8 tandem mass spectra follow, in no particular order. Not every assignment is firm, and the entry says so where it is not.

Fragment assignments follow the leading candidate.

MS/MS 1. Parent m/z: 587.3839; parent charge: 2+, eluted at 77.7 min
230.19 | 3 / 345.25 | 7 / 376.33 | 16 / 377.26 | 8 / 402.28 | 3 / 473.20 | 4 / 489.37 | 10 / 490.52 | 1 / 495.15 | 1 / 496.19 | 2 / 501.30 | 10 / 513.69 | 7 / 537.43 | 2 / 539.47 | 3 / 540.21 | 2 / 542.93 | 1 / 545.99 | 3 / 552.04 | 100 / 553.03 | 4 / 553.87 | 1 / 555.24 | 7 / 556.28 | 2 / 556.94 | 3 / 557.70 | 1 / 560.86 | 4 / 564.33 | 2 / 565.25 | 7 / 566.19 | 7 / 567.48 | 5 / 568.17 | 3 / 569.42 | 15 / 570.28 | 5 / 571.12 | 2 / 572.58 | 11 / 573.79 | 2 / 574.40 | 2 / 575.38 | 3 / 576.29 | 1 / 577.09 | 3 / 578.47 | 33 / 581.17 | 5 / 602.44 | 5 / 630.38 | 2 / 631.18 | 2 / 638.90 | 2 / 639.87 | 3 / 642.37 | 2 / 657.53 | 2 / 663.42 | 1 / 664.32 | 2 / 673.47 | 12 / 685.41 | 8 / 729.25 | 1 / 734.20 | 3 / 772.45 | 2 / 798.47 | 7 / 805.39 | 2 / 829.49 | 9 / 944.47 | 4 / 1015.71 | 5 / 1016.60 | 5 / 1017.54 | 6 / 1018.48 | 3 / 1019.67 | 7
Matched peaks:
376.33 y1 +K[+229.1629]
489.37 y2 +L
602.44 y3 +L
673.47 y4 +A
829.49 y6 +GV
345.25 b1 +[+229.1629]-D
402.28 b2 +G
501.30 b3 +V
685.41 b5 +AL
798.47 b6 +L
473.20 a3
578.47 p-H2O++
490.52 y2 iso1
What it could be:
1. [+229.1629]-DGVALLK[+229.1629] | 0.99
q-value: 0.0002
From protein: Nucleolar protein 6 (Nol6, Q8R5K4)
Measured neutral mass: 1172.753 Da

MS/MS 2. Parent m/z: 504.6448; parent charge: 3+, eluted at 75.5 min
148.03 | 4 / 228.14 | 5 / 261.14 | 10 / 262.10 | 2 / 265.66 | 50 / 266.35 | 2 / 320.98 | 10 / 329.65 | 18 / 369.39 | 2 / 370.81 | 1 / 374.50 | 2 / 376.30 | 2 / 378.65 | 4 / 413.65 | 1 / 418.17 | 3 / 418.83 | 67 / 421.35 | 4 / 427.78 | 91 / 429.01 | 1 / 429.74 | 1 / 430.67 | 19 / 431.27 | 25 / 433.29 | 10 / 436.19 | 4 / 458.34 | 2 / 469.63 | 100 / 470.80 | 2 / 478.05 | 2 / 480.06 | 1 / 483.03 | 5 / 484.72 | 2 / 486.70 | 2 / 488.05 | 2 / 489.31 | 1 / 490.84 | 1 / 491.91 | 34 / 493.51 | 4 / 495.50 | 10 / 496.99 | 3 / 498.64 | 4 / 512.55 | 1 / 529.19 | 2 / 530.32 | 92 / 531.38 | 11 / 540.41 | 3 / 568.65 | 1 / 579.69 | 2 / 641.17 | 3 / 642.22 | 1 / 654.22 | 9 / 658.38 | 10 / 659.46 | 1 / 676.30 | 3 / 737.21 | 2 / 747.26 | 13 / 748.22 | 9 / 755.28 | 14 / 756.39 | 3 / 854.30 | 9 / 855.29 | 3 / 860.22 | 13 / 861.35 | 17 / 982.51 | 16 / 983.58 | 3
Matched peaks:
376.30 y1 +K[+229.1629]
433.29 y2 +G
530.32 y3 +P
265.66 y3++
658.38 y4 +Q
329.65 y4++
654.22 b4
755.28 b5 +T
854.30 b6 +V
427.78 b6++
982.51 b7 +Q
491.91 b7++
540.41 b8++ +P
418.83 b6-H2O++
498.64 p-H2O+++
531.38 y3 iso1
659.46 y4 iso1
756.39 b5 iso1
855.29 b6 iso1
983.58 b7 iso1
What it could be:
1. [+229.1629]-DIPVTVQPGK[+229.1629] | 0.99
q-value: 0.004
Measured neutral mass: 1510.913 Da

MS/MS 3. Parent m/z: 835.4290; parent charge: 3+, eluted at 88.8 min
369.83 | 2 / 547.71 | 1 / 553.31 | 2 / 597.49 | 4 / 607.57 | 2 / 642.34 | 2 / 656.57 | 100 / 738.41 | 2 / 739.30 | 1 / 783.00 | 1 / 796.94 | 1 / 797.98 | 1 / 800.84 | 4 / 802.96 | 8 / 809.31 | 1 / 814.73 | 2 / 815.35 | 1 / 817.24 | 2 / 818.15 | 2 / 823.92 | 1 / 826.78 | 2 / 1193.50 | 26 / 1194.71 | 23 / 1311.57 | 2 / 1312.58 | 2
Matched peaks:
738.41 y5
656.57 y10++
1193.50 b9
597.49 b9++
802.96 p-H3PO4+++
What it could be:
1. [+229.1629]-EGPEPPEEVPPPTT[+79.9663]PPAPK[+229.1629] | 0.75
2. [+229.1629]-EGPEPPEEVPPPT[+79.9663]TPPAPK[+229.1629] | 0.15
Positional isomers that this scan does not fully resolve.
From protein: Protein PRRC2A (Prrc2a, Q7TSC1)
Measured neutral mass: 2503.265 Da

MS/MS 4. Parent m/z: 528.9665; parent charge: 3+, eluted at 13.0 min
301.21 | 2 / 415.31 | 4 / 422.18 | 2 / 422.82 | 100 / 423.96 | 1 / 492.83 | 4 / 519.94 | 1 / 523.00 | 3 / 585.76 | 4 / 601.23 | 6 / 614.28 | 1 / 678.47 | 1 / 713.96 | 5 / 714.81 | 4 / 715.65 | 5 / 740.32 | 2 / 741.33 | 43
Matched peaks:
601.23 y3 +PQK[+229.1629]
422.82 y5++ +SR
585.76 y9++
415.31 b2 +[+229.1629]-GQ
741.33 b6
492.83 b8++ +SR
523.00 p-H2O+++
What it could be:
1. [+229.1629]-GQPGGDSRPQK[+229.1629] | 0.90
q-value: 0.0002
From protein: DNA-binding protein SMUBP-2 (Ighmbp2, P40694)
Measured neutral mass: 1583.878 Da

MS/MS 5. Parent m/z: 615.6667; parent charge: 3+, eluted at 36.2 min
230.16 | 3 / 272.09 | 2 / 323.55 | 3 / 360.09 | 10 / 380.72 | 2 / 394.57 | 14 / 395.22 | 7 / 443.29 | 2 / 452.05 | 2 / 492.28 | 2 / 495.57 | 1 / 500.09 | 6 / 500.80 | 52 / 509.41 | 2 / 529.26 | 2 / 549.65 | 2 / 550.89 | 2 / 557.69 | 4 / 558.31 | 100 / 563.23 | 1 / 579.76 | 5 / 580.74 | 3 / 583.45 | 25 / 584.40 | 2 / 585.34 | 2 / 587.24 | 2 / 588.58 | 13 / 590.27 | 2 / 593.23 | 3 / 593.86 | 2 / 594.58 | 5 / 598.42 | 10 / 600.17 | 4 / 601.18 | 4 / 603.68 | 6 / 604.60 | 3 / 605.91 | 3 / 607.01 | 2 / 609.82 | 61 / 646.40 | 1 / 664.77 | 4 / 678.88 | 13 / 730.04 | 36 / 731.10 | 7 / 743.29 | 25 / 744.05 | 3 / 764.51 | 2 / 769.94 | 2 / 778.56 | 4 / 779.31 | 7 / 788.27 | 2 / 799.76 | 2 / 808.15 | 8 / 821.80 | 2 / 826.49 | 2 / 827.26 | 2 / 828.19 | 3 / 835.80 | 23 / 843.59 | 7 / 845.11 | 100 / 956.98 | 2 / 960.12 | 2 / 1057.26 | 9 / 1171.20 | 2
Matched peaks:
360.09 y3 +ANR
730.04 y6 +LQE
845.11 y7 +D
1057.26 y9 +PD
529.26 y9++
394.57 b3++ +[+229.1629]-SK[+229.1629]N
500.80 b5++ +PD
558.31 b6++ +D
678.88 b8++ +LQ
743.29 b9++ +E
835.80 b11++ +AN
828.19 y7-NH3
609.82 p-H2O+++
731.10 y6 iso1
What it could be:
1. [+229.1629]-SK[+229.1629]NPDDLQEANR | 0.99
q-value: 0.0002
From protein: ADP-ribosylation factor-binding protein GGA3 (Gga3, Q8BMI3)
Measured neutral mass: 1843.978 Da

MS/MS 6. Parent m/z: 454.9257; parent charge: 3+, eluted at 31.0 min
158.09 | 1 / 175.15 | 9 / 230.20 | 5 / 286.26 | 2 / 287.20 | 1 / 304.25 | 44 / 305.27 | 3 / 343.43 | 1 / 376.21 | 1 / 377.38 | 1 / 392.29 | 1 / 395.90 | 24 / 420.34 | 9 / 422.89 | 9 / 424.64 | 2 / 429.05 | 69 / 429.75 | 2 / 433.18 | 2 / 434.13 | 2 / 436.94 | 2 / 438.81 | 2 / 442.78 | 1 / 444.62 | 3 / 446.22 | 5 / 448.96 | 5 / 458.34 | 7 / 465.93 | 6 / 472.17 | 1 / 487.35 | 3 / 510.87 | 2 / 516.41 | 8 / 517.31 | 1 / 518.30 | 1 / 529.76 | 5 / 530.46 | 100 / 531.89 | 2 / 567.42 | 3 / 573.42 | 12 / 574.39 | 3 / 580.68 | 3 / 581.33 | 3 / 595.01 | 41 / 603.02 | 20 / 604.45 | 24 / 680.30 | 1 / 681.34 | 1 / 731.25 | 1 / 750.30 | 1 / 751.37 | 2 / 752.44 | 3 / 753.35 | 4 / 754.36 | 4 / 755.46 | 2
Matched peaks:
175.15 y1 +R
304.25 y2 +E
395.90 y4++ +K[+229.1629]E
458.34 b2 +[+229.1629]-ID
573.42 b3 +D
465.93 b4++ +K[+229.1629]
530.46 b5++ +E
595.01 b6++ +E
574.39 b3 iso1
What it could be:
1. [+229.1629]-IDDK[+229.1629]EER | 0.99
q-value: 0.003
From protein: Roundabout homolog 2 (Robo2, Q7TPD3)
Measured neutral mass: 1361.755 Da

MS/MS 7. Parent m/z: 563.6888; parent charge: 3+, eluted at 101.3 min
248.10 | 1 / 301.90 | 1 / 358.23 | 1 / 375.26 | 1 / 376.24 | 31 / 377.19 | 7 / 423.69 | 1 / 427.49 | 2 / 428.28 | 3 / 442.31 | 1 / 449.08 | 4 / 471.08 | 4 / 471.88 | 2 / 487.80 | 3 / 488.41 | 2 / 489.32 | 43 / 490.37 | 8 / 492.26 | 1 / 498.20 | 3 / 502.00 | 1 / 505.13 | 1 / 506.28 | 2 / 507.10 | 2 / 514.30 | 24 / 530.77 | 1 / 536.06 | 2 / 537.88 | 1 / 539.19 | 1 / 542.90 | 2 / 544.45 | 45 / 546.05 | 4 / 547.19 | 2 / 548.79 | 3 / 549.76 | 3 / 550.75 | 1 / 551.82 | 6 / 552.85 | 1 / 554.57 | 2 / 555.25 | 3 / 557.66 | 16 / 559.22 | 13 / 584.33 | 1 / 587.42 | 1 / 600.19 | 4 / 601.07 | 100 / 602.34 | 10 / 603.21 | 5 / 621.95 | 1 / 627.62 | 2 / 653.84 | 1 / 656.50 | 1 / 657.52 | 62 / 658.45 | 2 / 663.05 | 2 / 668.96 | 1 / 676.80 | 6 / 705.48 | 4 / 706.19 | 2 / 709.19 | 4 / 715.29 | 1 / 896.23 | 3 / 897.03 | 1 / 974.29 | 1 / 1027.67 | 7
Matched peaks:
376.24 y1 +K[+229.1629]
489.32 y2 +L
602.34 y3 +I
487.80 b6++
544.45 b7++ +L
601.07 b8++ +I
657.52 b9++ +L
557.66 p-H2O+++
377.19 y1 iso1
490.37 y2 iso1
603.21 y3 iso1
What it could be:
1. [+229.1629]-LPVFC[+57.0215]QLILK[+229.1629] | 0.99
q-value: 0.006
From protein: Inverted formin-2 (Inf2, Q0GNC1)
Measured neutral mass: 1688.045 Da

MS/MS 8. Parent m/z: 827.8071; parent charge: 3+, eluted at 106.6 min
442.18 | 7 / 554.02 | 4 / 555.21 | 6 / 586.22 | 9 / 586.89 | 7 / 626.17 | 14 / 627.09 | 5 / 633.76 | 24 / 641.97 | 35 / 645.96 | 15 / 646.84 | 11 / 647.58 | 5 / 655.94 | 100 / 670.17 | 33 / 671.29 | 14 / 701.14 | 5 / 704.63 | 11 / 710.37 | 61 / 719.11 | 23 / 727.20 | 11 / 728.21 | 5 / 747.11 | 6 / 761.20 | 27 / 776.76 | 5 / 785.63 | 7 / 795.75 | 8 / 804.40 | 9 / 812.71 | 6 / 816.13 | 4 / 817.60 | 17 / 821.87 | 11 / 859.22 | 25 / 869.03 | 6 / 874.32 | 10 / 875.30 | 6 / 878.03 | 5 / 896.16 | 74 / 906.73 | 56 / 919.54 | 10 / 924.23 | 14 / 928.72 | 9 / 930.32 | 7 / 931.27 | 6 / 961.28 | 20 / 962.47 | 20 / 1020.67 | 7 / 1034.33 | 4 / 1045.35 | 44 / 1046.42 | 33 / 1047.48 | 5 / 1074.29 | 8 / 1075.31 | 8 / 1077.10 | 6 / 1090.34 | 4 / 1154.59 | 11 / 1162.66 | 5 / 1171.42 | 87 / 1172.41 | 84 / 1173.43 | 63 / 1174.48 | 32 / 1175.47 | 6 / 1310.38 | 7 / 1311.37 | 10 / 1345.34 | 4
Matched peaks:
626.17 y5
727.20 y6 +T
874.32 y7 +F
961.28 y8 +S
1074.29 y9 +I
1171.42 y10 +P
586.22 y10++
719.11 y12++ +QH
906.73 y15++ +FLD
1077.10 y18++ +LLD
442.18 b2 +[+229.1629]-VL
555.21 b3 +L
670.17 b4 +D
930.32 b6 +FL
1045.35 b7 +D
1310.38 b9 +QH
655.94 b9++
704.63 b10++ +P
761.20 b11++ +I
804.40 b12++ +S
928.72 b14++ +FT
919.54 b14-H2O++
821.87 p-H2O+++
627.09 y5 iso1
671.29 b4 iso1
728.21 y6 iso1
875.30 y7 iso1
1046.42 b7 iso1
What it could be:
1. [+229.1629]-VLLDFLDQHPISFTPLIQR | 0.99
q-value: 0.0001
From protein: Importin-11 (Ipo11, Q8K2V6)
Measured neutral mass: 2480.399 Da

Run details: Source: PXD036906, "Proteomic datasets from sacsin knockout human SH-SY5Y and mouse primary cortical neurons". Organism of origin: Mus musculus. The peptides come from proteins digested with trypsin. Ions fragmented via CID. Fragment masses are of low resolution, good to about 0.5 m/z.